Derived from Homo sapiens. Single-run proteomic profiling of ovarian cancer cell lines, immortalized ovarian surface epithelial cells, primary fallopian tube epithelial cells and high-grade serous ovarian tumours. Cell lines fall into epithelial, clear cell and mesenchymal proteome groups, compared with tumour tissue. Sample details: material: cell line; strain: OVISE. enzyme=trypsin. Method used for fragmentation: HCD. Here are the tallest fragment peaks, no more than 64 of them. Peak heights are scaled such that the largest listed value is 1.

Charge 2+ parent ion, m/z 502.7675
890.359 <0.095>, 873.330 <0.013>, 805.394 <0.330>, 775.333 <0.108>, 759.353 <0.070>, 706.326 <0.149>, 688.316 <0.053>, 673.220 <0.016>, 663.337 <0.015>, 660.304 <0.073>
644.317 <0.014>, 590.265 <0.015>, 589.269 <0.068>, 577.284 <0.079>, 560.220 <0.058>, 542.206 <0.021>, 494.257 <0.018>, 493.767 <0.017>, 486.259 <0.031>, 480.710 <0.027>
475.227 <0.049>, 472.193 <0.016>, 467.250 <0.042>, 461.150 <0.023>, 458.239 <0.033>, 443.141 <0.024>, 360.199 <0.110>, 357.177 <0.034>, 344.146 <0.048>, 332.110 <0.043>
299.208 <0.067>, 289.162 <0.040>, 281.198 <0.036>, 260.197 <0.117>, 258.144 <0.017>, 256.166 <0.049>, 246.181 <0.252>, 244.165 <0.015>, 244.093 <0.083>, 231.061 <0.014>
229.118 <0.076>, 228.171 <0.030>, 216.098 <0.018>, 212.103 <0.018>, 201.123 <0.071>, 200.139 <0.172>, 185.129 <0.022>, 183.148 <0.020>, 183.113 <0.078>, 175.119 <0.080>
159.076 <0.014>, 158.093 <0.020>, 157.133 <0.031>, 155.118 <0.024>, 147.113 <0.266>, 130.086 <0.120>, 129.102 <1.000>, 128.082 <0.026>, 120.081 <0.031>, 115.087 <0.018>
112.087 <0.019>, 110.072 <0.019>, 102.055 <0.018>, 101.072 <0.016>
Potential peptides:
1) AKVETDDVK (almost certain, 99%)
Molecular formula: C42H73N11O17
Intensity explained: 63%
Bonds covered: 6 of 8
From protein: CD2-associated protein (CD2AP, Q9Y5K6)
Location: 571-579
Residues the ladder does not order: T5-D7
What each peak is: 102.055 imm E; 129.102 y1-H2O; 130.086 y1-NH3; 147.113 y1; 183.113 b2-NH3; 200.139 b2; 228.171 y2-H2O; 246.181 y2; 281.198 b3-H2O; 299.208 b3; 332.110 int(TDD); 458.239 y8-H2O²⁺; 461.150 int(ETDD); 467.250 y8²⁺; 493.767 parent-H2O²⁺; 494.257 parent-NH3²⁺; 577.284 y5; 688.316 y6-H2O; 706.326 y6; 759.353 b7; 805.394 y7